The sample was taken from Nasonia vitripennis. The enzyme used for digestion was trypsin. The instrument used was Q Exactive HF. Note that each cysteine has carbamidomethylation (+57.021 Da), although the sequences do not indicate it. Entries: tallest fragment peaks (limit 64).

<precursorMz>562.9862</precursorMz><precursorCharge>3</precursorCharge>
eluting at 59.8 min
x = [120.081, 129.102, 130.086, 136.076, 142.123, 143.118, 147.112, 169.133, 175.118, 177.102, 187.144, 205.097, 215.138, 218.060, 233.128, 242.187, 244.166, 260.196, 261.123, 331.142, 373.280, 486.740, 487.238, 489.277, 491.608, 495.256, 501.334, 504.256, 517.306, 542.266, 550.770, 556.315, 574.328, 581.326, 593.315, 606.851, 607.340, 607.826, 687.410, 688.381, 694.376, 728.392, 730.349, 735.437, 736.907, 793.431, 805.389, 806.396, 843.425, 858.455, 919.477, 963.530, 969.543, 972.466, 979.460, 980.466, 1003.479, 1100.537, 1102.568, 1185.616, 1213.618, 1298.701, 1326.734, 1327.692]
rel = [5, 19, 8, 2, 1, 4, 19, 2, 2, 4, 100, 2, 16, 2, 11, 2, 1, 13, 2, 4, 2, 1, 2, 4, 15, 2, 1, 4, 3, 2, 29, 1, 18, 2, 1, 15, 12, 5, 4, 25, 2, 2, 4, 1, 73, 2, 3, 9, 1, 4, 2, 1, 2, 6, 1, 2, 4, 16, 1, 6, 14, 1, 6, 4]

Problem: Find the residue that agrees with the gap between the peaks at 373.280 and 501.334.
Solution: For a gap of 128.054, the match is glutamine (Q), with residue mass 128.059.

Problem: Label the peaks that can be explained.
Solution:
  187.144 y3++
  736.907 y12++
  688.381 y11++
  129.102 y1-H2O
  147.112 y1
  215.138 b2
  606.851 y10++
  491.608 y12+++
  260.196 y2
  233.128 internal PY-CO
  130.086 y1-NH3
  504.256 internal PYSR
  730.349 internal PYSRPE
  261.123 internal PY
  136.076 immonium Y
  373.280 y3
  728.392 y12-NH3++
  242.187 y2-H2O
  501.334 y4

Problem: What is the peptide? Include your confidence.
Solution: TLPYSRPEIEQIIK
Match confidence: 99%